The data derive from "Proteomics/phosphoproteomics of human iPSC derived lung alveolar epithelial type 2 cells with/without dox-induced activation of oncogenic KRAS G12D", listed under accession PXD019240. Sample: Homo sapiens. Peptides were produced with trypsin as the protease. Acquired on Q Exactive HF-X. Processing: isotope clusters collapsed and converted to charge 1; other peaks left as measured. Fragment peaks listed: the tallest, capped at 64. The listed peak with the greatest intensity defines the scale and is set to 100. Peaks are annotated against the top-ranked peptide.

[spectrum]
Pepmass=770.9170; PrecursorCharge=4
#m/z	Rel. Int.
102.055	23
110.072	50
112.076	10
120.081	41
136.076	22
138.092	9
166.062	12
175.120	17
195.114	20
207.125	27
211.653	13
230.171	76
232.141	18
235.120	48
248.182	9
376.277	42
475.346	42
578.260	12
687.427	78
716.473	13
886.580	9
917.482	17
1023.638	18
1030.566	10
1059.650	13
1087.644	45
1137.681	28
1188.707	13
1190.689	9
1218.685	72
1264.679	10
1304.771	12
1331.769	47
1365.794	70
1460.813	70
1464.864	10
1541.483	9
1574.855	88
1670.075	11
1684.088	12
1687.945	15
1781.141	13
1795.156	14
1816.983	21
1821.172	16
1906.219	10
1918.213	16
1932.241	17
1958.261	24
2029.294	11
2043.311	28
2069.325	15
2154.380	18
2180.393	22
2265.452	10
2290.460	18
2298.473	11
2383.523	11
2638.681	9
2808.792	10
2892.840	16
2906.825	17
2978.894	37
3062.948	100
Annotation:
102.055: imm E
110.072: imm H
230.171: cleaved tag
376.277: y1
475.346: y2
578.260: int(PHIDD)
687.427: y4
716.473: b2
917.482: y6
1030.566: y7
1059.650: a5
1087.644: b5
1190.689: a6
1218.685: b6
1264.679: y9
1331.769: b7
1460.813: b8
1574.855: b9
1687.945: b10
1816.983: b11
Putative peptide: [+229.1629]-K[+229.1629]ELEEMIENLEPHIDDPDVK[+229.1629] [high]
Monoisotopic mass: 3079.6356 Da; Error: +1.1 ppm; Intensity explained: 46%; Protein: Serine/threonine-protein phosphatase 4 regulatory subunit 1 (PPP4R1, Q8TF05); Position in protein: 505-524; Residues the ladder does not order: K1-E2, L3-E5, P12-H13, P17-D18